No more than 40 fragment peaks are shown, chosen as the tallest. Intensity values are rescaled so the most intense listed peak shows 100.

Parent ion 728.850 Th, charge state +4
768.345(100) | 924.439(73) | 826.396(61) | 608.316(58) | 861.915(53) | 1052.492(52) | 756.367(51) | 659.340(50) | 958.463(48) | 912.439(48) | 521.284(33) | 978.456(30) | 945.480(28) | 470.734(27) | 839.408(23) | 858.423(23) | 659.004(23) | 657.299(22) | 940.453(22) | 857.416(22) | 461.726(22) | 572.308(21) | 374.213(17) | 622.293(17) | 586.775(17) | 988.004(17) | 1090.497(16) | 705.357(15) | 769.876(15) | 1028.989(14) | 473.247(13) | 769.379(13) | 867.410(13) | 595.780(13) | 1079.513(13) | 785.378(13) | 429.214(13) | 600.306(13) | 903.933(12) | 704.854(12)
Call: KHEDFVTTMTANEDKIQGVC(cam)SFAQR
Posterior probability: 99%
Modified residues: carbamidomethylation on C20 | Formula: C123H194N36O42S2 | Monoisotopic mass: 2911.3593 Da | Share of listed intensity explained: 76% | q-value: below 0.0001 | Neutral mass: 2911.371 Da
Peak identities: 768.345 -> y6, 924.439 -> y8, 826.396 -> y14++, 608.316 -> y5, 861.915 -> y15++, 1052.492 -> y9, 756.367 -> b6, 958.463 -> b8, 912.439 -> y16++, 521.284 -> y4, 470.734 -> b8-H2O++, 839.408 -> b7-H2O, 858.423 -> b7 iso1, 657.299 -> b5, 940.453 -> b8-H2O, 857.416 -> b7, 374.213 -> y3, 622.293 -> b11-H2O++, 586.775 -> b10-H2O++, 705.357 -> y12++ iso1, 769.876 -> y13++ iso1, 769.379 -> y13++, 867.410 -> y7, 595.780 -> b10++, 429.214 -> b7++, 903.933 -> y16-NH3++, 704.854 -> y12++

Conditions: Source organism: Adineta vaga. Proteolysis was carried out with trypsin. Note that the instrument was timsTOF Pro.